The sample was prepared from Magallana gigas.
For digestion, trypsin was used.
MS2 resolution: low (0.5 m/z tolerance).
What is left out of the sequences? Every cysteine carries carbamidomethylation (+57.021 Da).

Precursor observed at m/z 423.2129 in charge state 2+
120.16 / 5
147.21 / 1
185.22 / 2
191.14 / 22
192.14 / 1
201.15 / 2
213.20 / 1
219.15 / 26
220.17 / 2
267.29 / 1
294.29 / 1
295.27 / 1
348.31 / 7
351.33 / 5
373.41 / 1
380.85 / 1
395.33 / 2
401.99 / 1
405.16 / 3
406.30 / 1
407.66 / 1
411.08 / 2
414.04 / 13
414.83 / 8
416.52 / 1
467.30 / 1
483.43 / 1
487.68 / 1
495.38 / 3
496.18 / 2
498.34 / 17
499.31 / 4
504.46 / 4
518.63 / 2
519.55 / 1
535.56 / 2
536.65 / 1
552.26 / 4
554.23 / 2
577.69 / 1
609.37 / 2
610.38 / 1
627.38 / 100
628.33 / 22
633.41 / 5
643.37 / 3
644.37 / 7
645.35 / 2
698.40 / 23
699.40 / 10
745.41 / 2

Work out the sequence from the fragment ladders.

The precursor's neutral mass is 844.411 Da, given m/z 423.2129 and charge 2+.

Series: y; read from: C-terminus; start: water plus a proton (19.018):
y? 351.33: +332.31 = unidentified residues
y? 498.34: +147.01 = F
y? 627.38: +129.04 = E
y? 698.40: +71.02 = A
Gap between the last y ion and the whole peptide (MH+): 147.02 = F

Reading from the N-terminal end, the b series starts at a proton (1.007):
b2 219.15: +218.14 = a gap (could be A + F, or A + M(+15.99), or M + S, in either order)
b3 348.31: +129.16 = E
b4 495.38: +147.07 = F
b5 552.26: +56.88 = G
b6 699.40: +147.14 = F
From: last b ion; to: whole peptide (MH+ - H2O); difference: 128.01 = K/Q

For the matched peptide, FAEFGFK, the calculated mass is 844.412 Da. Caveat: nothing in these steps tells K from Q.

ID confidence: 0.99
Peak annotations: 627.38 y5, 219.15 b2, 698.40 y6, 628.33 y5 13C, 191.14 a2, 498.34 y4, 414.04 precursor-H2O^2, 699.40 b6, 348.31 b3, 351.33 y3, 499.31 y4 13C, 552.26 b5, 495.38 b4, 609.37 y5-H2O